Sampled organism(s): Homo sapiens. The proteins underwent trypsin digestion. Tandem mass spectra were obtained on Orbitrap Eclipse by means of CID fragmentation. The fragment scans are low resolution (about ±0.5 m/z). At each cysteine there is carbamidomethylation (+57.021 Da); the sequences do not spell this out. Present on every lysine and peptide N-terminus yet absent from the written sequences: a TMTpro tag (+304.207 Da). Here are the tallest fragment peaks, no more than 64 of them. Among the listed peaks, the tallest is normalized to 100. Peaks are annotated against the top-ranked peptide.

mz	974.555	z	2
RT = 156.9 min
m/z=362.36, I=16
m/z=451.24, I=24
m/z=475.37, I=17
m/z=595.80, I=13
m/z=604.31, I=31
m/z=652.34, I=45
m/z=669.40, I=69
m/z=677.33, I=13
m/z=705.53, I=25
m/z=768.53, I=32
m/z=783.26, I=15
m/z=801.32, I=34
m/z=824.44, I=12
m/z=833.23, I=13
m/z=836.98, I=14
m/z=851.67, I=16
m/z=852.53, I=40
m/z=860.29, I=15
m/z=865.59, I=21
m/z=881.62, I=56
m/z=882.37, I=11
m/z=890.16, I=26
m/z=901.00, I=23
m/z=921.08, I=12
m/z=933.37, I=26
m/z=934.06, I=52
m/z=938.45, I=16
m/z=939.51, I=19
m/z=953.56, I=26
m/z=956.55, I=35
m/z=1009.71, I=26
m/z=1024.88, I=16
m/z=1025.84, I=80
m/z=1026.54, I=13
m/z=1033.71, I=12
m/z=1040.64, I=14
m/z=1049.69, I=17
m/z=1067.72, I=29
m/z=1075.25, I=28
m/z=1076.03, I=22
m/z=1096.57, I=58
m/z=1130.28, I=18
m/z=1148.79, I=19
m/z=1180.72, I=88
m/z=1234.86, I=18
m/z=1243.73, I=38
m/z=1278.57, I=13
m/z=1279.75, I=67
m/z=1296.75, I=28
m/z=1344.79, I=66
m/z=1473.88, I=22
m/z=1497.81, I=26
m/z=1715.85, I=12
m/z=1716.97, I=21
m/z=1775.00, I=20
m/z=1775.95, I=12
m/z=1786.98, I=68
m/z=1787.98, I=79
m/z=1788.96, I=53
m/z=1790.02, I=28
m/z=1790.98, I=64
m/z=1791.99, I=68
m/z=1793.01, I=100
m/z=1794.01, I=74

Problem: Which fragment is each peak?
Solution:
m/z 451.24: y1
m/z 669.40: y2
m/z 768.53: y3
m/z 881.62: y4
m/z 1009.71: y5
m/z 1096.57: y6
m/z 1243.73: y7
m/z 1344.79: y8
m/z 1473.88: y9
m/z 362.36: b1
m/z 475.37: b2
m/z 604.31: b3
m/z 705.53: b4
m/z 852.53: b5
m/z 939.51: b6
m/z 1067.72: b7
m/z 1180.72: b8
m/z 1279.75: b9
m/z 1497.81: b10
m/z 1049.69: b7-H2O

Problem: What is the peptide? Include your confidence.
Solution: GLETFSQLVW(diox)K
Certainty: very likely